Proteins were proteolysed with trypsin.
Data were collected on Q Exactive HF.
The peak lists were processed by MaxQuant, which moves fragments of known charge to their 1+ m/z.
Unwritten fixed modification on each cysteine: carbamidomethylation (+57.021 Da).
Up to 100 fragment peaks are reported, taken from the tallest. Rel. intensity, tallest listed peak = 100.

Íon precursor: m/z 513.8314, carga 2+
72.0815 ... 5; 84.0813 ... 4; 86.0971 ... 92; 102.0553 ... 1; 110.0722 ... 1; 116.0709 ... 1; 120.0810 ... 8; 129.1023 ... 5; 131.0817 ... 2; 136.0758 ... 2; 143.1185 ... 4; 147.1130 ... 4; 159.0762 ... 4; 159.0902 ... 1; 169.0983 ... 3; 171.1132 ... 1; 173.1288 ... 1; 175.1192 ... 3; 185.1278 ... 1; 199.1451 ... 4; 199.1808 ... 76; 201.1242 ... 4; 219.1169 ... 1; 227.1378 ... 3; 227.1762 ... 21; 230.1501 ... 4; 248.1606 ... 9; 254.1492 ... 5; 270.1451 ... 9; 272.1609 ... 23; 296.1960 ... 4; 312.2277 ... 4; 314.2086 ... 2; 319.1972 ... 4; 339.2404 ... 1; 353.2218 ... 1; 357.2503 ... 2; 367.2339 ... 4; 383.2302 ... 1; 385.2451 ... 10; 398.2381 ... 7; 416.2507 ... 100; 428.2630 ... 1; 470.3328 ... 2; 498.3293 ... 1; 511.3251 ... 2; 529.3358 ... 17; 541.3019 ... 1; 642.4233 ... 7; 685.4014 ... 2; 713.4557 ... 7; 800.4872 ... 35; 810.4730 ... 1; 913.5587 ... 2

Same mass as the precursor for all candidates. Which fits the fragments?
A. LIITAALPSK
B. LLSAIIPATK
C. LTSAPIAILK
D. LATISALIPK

B
How many b and y ions does each candidate match? 4 for A, 12 for B, 2 for C and 5 for D.

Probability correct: 0.99
Assignments: 84.08 is Imm-K-NH3; 86.10 is Imm-L/I; 129.10 is y1-H2O; 131.08 is int(SA-CO); 147.11 is y1; 159.08 is int(SA); 169.10 is int(PA); 173.13 is int(LS-CO); 185.13 is int(AI); 199.18 is a2; 201.12 is int(LS); 227.18 is b2; 230.15 is y2-H2O; 248.16 is y2; 254.15 is int(LSA-H2O); 270.15 is int(PAT); 272.16 is int(LSA); 296.20 is b3-H2O; 314.21 is b3; 319.20 is y3; 357.25 is a4; 367.23 is b4-H2O; 383.23 is int(IPAT); 385.25 is b4; 398.24 is y4-H2O; 416.25 is y4; 470.33 is a5; 498.33 is b5; 511.33 is y5-H2O; 529.34 is y5; 642.42 is y6; 713.46 is y7; 800.49 is y8